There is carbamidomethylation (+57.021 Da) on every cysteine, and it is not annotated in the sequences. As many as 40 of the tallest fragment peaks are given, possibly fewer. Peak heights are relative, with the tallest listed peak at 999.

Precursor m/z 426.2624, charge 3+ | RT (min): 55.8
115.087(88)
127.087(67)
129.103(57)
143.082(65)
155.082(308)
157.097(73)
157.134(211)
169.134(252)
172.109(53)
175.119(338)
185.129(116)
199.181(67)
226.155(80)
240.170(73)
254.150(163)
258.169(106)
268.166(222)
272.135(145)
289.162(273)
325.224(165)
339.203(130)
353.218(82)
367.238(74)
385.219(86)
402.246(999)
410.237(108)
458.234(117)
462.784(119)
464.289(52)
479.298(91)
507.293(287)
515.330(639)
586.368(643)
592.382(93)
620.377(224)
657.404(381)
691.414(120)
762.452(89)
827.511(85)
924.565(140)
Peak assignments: 175.12: y_1, 289.16: y_2, 402.25: y_3, 515.33: y_4, 258.17: y_4²⁺, 586.37: y_5, 657.40: y_6, 827.51: y_8, 924.57: y_9, 462.78: y_9²⁺, 157.10: b_2, 254.15: b_3, 353.22: b_4, 507.29: b_6, 620.38: b_7, 691.41: b_8, 762.45: b_9, 272.14: y_2-NH3, 385.22: y_3-NH3, 129.10: a_2, 226.16: a_3, 325.22: a_4, 479.30: a_6, 592.38: a_7, 115.09: int AA-CO, 127.09: int GP-CO, 143.08: int AA, 155.08: int GP, 157.13: int LA-CO, 185.13: int LA, 268.17: int PGL, 339.20: int PGLA, 410.24: int PGLAA, 464.29: int PVPGL
Leading candidate: VGPVPGLAAILNR, probability 0.99
Chemical formula: C58H101N17O15; Monoisotopic mass: 1275.7663 Da; Precursor error: -0.7 ppm; Taxon: Frankia alni; Observed mass: 1275.765 Da

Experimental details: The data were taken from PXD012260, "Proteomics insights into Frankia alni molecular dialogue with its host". Derived from Frankia alni ACN14a. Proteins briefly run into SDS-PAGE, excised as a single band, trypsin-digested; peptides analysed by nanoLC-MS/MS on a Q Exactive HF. Enzyme used for proteolysis: trypsin.